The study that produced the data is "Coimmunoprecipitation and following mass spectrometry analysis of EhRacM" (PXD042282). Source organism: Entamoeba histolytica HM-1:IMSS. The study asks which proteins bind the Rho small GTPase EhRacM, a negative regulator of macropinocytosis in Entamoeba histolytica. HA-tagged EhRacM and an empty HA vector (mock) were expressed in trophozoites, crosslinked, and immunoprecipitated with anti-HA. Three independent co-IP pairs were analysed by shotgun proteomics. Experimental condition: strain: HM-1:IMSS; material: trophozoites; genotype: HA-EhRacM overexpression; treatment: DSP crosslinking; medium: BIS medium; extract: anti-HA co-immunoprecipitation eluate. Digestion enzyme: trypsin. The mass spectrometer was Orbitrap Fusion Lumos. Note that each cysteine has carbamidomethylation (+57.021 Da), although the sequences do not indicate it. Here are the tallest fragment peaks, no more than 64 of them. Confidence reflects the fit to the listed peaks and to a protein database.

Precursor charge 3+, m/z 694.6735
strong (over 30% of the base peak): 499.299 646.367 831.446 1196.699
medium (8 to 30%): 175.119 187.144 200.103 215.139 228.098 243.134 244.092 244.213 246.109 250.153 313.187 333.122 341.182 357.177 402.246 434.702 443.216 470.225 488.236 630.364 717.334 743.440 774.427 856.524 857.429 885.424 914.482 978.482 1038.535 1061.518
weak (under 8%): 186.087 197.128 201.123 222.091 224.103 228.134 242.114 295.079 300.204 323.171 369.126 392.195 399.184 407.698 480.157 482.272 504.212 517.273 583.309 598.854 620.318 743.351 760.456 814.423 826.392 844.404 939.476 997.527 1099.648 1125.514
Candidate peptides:
- SGTLEINELM(ox)M(ox)GQFPGGIR [secure]
Monoisotopic mass: 2080.9922 Da; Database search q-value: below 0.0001; Protein match: EF-hand calcium-binding domain containing protein (EHI_060740, C4MBE2); Protein positions: 72-90; Protein's organism: Entamoeba histolytica; Measured neutral mass: 2080.999 Da
Peaks accounted for: y1+ (175.12), y4+ (402.25), y5+ (499.30), y5++ (250.15), y6+ (646.37), y7+ (774.43), y8+ (831.45), y9+ (978.48), y10+ (1125.51), b3+ (246.11), b5+ (488.24), b8+ (844.40), y5-NH3+ (482.27), y8-NH3+ (814.42), y9-CH4SO+ (914.48), y10-CH4SO+ (1061.52), b3-H2O+ (228.10), b4-H2O+ (341.18), b5-H2O+ (470.23), b6-H2O+ (583.31), b8-H2O+ (826.39), b9-H2O+ (939.48), internal GQ (186.09), internal TL-CO (187.14), internal TL-H2O (197.13), internal TL (215.14), internal IN (228.13), internal LE (243.13), internal NE (244.09), internal M(ox)M(ox) (295.08), internal M(ox)GQ (333.12), internal EIN (357.18), internal M(ox)M(ox)GQ (480.16), internal NELM(ox) (504.21)